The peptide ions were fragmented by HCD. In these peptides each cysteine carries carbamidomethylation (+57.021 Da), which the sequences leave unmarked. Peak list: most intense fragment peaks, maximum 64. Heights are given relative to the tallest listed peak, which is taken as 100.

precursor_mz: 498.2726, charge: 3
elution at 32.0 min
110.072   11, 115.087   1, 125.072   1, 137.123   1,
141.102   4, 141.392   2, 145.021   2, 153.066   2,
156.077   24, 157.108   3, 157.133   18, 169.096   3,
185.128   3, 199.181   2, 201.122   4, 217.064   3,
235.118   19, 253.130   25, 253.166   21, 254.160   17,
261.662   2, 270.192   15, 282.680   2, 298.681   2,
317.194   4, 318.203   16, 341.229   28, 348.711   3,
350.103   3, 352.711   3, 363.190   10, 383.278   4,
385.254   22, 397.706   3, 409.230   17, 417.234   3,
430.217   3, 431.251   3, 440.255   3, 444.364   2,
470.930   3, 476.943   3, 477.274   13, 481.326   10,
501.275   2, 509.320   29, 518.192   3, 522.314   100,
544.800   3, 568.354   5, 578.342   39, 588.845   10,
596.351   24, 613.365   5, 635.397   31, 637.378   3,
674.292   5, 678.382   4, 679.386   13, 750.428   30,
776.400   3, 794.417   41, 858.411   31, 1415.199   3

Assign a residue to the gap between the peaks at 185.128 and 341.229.
The difference is 156.101, which corresponds to arginine (R), residue mass 156.101.

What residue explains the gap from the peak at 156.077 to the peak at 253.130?
Subtraction gives 97.053, which matches the residue mass of proline (P) (97.053).

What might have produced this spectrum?
ALRPASM[Oxidation]DLLRPH - 0.99

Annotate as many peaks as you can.
156.08 = y1 | 253.13 = y2 | 409.23 = y3 | 522.31 = y4 | 261.66 = y4^2 | 635.40 = y5 | 318.20 = y5^2 | 750.43 = y6 | 185.13 = b2 | 341.23 = b3 | 509.32 = b5 | 596.35 = b6 | 298.68 = b6^2 | 858.41 = b8 | 235.12 = y2-18 | 578.34 = b6-18 | 679.39 = b7-64 | 363.19 = b7-18^2 | 794.42 = b8-64 | 157.13 = a2 | 481.33 = a5 | 568.35 = a6 | 476.94 = p-64^3 | 141.10 = internal-PA-28 | 169.10 = internal-PA | 254.16 = internal-RP | 270.19 = internal-LR | 350.10 = internal-SM[Oxidation]D | 383.28 = internal-LLR | 518.19 = internal-PASM[Oxidation]D | 110.07 = immonium H

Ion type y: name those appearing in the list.
y1, y2, y3, y4, y5 and y6.

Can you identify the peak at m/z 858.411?
m/z 858.411 is labelled b8, which refers to the first 8 residues (ALRPASMD), charge 1+.

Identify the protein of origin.
Lck-interacting transmembrane adapter 1 (LIME1, Q9H400), residues 90 to 102.